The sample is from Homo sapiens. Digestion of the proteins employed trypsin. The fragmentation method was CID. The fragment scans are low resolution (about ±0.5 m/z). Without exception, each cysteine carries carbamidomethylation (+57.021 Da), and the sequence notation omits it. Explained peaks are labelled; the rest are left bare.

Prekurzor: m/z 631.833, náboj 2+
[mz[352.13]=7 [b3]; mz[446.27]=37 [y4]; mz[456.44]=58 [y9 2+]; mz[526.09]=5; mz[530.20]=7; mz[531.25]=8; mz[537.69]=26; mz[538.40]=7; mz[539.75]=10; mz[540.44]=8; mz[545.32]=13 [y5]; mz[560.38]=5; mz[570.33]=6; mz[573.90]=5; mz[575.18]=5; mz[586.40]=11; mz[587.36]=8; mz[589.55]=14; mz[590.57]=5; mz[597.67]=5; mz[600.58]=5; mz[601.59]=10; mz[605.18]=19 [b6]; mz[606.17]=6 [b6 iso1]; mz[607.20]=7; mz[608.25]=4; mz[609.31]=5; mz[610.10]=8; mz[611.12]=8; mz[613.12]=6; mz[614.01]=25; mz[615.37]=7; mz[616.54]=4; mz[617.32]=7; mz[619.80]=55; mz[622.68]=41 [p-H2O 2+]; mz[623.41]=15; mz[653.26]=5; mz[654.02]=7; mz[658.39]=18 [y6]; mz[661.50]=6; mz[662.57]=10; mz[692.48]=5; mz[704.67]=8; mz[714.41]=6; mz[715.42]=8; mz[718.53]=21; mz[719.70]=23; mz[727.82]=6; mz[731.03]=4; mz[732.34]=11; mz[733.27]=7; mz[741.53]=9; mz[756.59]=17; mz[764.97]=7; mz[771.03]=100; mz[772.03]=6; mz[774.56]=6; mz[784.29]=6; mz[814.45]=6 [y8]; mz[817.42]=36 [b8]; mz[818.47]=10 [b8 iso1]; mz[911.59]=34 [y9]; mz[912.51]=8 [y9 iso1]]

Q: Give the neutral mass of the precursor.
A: Applying (m/z − 1.00728) × 2 yields 1261.651 Da.

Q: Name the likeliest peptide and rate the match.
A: GMYPGVLVPSSR (confidence 99%)

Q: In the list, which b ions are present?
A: b3, b6 and b8.

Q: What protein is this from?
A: Arylsulfatase A (ARSA, P15289), residues 86 to 97.

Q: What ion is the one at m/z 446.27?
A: m/z 446.27 is due to y4, that is, the last 4 residues (PSSR), charge 1+.